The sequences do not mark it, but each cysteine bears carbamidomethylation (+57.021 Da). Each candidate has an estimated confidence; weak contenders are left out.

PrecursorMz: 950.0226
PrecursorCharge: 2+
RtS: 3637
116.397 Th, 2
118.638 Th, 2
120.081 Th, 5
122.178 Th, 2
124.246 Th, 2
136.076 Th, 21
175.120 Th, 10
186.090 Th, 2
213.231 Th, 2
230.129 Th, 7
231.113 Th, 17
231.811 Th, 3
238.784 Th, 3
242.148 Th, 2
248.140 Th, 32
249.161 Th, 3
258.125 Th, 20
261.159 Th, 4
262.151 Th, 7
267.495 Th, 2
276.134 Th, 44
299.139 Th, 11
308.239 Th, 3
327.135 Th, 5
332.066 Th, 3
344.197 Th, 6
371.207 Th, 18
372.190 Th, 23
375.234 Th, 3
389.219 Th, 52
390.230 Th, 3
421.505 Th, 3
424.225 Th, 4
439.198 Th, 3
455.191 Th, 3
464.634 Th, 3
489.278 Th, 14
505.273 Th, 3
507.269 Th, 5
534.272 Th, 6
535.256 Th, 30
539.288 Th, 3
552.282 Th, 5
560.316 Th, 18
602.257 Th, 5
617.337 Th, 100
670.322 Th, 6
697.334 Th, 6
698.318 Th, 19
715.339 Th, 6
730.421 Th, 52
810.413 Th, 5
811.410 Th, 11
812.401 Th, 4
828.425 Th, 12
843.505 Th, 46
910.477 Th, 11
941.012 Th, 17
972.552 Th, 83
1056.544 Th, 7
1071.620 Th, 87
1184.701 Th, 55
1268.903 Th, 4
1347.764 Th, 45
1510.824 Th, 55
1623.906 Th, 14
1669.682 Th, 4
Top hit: QFIYYLVELLGANLSR - almost certain, 99%
PTMs: none; Chemical formula: C90H139N21O24; Theoretical neutral mass: 1898.0302 Da; Cleavages seen: 14 of 15; Protein: Putative nuclease HARBI1 (HARBI1, Q96MB7); Protein positions: 44-59; Neutral mass: 1898.031 Da; Order taken from the database: Q1-F2
Fragment annotation: {"175.12": "y1", "262.15": "y2", "375.23": "y3", "489.28": "y4", "560.32": "y5", "617.34": "y6", "730.42": "y7", "843.51": "y8", "972.55": "y9", "1071.62": "y10", "1184.70": "y11", "1347.76": "y12", "1510.82": "y13", "1623.91": "y14", "276.13": "b2", "389.22": "b3", "552.28": "b4", "715.34": "b5", "828.43": "b6", "1056.54": "b8", "258.13": "b2-H2O", "371.21": "b3-H2O", "372.19": "b3-NH3", "534.27": "b4-H2O", "535.26": "b4-NH3", "697.33": "b5-H2O", "698.32": "b5-NH3", "810.41": "b6-H2O", "811.41": "b6-NH3", "910.48": "b7-NH3", "248.14": "a2", "941.01": "precursor-H2O++", "261.16": "internal FI", "299.14": "internal YY-CO", "327.14": "internal YY", "424.23": "internal FIY", "539.29": "internal YYLV", "120.08": "Imm-F", "136.08": "Imm-Y"}

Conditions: The sample was taken from Homo sapiens. For digestion, trypsin was used. Fragmentation used: HCD.